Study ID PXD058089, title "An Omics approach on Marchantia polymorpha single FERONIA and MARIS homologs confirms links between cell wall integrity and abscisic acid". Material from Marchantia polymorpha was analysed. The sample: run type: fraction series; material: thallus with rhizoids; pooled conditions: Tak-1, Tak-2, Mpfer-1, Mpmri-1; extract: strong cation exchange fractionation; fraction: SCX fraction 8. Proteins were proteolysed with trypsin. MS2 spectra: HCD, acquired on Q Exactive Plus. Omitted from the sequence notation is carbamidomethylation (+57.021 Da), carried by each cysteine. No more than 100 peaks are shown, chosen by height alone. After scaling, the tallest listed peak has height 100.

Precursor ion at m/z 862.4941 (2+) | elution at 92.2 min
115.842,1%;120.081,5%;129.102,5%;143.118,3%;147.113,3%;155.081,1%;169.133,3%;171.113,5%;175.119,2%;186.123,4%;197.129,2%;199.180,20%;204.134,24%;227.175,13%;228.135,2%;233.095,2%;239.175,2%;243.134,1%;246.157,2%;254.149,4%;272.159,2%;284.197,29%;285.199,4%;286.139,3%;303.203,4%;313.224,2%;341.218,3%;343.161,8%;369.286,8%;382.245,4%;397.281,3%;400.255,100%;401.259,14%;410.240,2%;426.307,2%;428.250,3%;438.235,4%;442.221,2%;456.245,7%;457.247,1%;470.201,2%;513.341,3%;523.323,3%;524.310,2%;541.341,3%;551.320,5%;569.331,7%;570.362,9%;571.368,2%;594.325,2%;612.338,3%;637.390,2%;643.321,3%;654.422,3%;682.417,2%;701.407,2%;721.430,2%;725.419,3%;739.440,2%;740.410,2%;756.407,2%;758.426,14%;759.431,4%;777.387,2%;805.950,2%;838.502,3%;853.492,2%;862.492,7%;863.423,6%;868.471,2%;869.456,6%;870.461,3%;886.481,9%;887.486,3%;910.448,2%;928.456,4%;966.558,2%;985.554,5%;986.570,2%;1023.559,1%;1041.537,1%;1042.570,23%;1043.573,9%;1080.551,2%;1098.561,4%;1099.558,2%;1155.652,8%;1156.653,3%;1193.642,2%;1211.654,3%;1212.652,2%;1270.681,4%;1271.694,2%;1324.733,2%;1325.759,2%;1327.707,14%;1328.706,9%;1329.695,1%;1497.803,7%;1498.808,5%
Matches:
1. ILGLGDLGVQGMGIPVGK: 0.99
Modifications: none | Elemental formula: C77H134N20O22S | Calculated mass: 1722.9702 Da | Matched intensity: 82% | Cleavages seen: 17 of 17 | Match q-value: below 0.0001 | Neutral mass: 1722.974 Da | Residues the ladder does not order: none
Annotated peaks:
| m/z | ion |
|---|---|
| 400.255 | y4 |
| 284.197 | b3 |
| 204.134 | y2 |
| 1042.570 | y11 |
| 199.180 | a2 |
| 758.426 | y8 |
| 1327.707 | y14 |
| 401.259 | y4 iso1 |
| 227.175 | b2 |
| 886.481 | y9 |
| 1328.706 | y14 iso1 |
| 570.362 | y6 |
| 1043.573 | y11 iso1 |
| 369.286 | a4 |
| 343.161 | int. GLGD |
| 1155.652 | y12 |
| 862.492 | p++ |
| 569.331 | b6 |
| 1497.803 | y16 |
| 869.456 | y9-NH3 |
| 129.102 | y1-H2O |
| 985.554 | y10 |
| 171.113 | int. LG |
| 1498.808 | y16 iso1 |
| 551.320 | b6-H2O |
| 382.245 | y4-H2O |
| 254.149 | int. PVG |
| 759.431 | y8 iso1 |
| 303.203 | y3 |
| 1270.681 | y13 |
| 186.123 | y2-H2O |
| 285.199 | b3 iso1 |
| 1156.653 | y12 iso1 |
| 887.486 | y9 iso1 |
| 341.218 | int. LGLG |
| 143.118 | int. LG-CO |
| 169.133 | int. PV-CO |
| 147.113 | y1 |
| 397.281 | b4 |
| 513.341 | y5 |
| 870.461 | y9-NH3 iso1 |
| 1211.654 | b13 |
| 654.422 | a7 |
| 286.139 | int. LGD |
| 838.502 | b9 |
| 197.129 | int. PV |
| 701.407 | y7 |
| 739.440 | b8 |
| 228.135 | int. VQ |
| 1324.733 | b14 |
| 682.417 | b7 |
| 1212.652 | b13 iso1 |
| 1271.694 | y13 iso1 |
| 1193.642 | b13-H2O |
| 740.410 | y16-H2O++ |
| 571.368 | y6 iso1 |
| 853.492 | p-H2O++ |
| 966.558 | b10 |
| 721.430 | b8-H2O |
| 805.950 | y17++ |